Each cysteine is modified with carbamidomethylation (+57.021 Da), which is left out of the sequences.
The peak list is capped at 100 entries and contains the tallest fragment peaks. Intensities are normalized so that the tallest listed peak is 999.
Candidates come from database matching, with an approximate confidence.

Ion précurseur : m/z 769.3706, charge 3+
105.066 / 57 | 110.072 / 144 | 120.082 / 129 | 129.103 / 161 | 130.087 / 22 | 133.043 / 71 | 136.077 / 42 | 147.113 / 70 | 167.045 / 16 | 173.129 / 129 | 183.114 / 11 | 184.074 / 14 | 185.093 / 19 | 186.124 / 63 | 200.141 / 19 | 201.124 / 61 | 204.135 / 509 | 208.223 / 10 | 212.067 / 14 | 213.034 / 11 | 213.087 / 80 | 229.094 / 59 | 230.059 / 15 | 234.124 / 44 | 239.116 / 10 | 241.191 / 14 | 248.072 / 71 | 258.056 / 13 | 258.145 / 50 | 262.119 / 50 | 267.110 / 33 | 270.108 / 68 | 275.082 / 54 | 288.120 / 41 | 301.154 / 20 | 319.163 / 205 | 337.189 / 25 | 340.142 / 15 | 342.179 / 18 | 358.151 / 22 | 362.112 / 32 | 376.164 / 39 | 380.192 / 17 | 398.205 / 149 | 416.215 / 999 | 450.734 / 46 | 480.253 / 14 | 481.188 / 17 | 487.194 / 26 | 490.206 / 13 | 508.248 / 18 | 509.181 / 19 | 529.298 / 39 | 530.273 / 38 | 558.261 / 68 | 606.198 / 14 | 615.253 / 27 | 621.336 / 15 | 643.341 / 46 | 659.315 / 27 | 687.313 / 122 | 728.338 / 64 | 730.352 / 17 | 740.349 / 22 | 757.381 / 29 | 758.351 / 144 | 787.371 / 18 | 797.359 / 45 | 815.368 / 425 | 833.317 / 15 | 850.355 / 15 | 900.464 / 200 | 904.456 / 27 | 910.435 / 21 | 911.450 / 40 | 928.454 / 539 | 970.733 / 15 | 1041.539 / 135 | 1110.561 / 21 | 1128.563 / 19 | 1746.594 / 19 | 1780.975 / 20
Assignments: {"416.215": "y4", "928.454": "b9", "204.135": "y2", "815.368": "b8", "319.163": "y3", "900.464": "a9", "129.103": "y1-H2O", "398.205": "y4-H2O", "110.072": "imm. H", "758.351": "b7", "1041.539": "b10", "120.082": "imm. F", "173.129": "a2", "687.313": "b6", "213.087": "internal-PD", "248.072": "internal-SC", "133.043": "imm. C(cam)", "147.113": "y1", "270.108": "internal-PDG", "558.261": "b5", "186.124": "y2-H2O", "201.124": "b2", "229.094": "internal-NN", "275.082": "internal-CN", "258.145": "b3", "262.119": "internal-NF", "643.341": "y6", "797.359": "b8-H2O", "234.124": "internal-NF-CO", "136.077": "imm. Y", "376.164": "internal-NFN", "529.298": "y5", "530.273": "a5", "267.110": "internal-HE", "362.112": "internal-SCN", "757.381": "y7", "904.456": "y8", "659.315": "a6", "487.194": "internal-GYHE", "130.087": "y1-NH3", "358.151": "internal-GYH", "910.435": "b9-H2O", "1110.561": "b11-H2O", "301.154": "y3-H2O", "1128.563": "b11", "509.181": "internal-SCNF", "185.093": "internal-PD-CO", "787.371": "a8", "342.179": "internal-NNI", "730.352": "a7", "230.059": "internal-SC-H2O", "490.206": "internal-NFNN", "183.114": "b2-H2O", "239.116": "internal-HE-CO"}
Rank 1: SLGYHEAGIISCNFNNIPDGK (0.99)
Mods: only the fixed ones
Chemical formula: C100H152N28O33S
Precursor error: +4.4 ppm
Explained intensity: 90%
Cleavages seen: 17 of 20
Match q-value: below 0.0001
Observed mass: 2305.090 Da

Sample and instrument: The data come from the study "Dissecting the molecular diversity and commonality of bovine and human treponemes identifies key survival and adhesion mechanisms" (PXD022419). Recorded for this sample: material: cell pellet. For digestion, trypsin was used. The mass spectrometer used for acquisition was Q Exactive.